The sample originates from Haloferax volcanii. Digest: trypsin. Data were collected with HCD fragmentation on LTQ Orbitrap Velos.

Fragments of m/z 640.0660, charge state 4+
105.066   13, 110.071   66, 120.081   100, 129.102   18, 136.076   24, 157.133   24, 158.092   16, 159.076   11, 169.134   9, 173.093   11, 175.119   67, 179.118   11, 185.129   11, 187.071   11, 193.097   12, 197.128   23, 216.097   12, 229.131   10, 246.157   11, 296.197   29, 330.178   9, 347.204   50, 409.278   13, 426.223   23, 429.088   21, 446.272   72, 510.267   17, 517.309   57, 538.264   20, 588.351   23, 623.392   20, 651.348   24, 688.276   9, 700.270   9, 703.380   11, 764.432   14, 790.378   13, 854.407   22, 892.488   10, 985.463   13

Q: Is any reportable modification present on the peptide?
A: Modifications to report: none.

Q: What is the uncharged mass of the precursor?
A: A neutral mass of 2556.235 Da follows from (m/z − 1.00728) × 4.

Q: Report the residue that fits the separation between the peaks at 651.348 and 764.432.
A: The spacing comes out at 113.084. That corresponds to leucine or isoleucine (L/I), residue mass 113.084.

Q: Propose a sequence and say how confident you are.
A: ALESHLLQSQYHGDAGFDAAVTAR, probability 0.99

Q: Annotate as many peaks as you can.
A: 120.081: immonium F; 446.272: y4; 175.119: y1; 110.071: immonium H; 517.309: y5; 347.204: y3; 136.076: immonium Y; 157.133: a2; 651.348: b6; 588.351: y6; 854.407: b16++; 538.264: b5; 510.267: a5; 158.092: y1-NH3; 764.432: b7; 790.378: b14++; 985.463: b18++; 216.097: int. QS; 185.129: b2; 187.071: int. DA; 159.076: int. DA-CO; 173.093: int. TA; 703.380: y7; 246.157: y2; 229.131: y2-NH3; 892.488: b8; 330.178: y3-NH3

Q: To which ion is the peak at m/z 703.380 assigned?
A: At m/z 703.380 the ion is y7, which denotes the last 7 residues (DAAVTAR), charge 1+.

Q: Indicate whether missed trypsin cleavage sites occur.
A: None present.

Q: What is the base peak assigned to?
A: The identity of the m/z 120.081 peak is immonium F: the immonium ion of phenylalanine.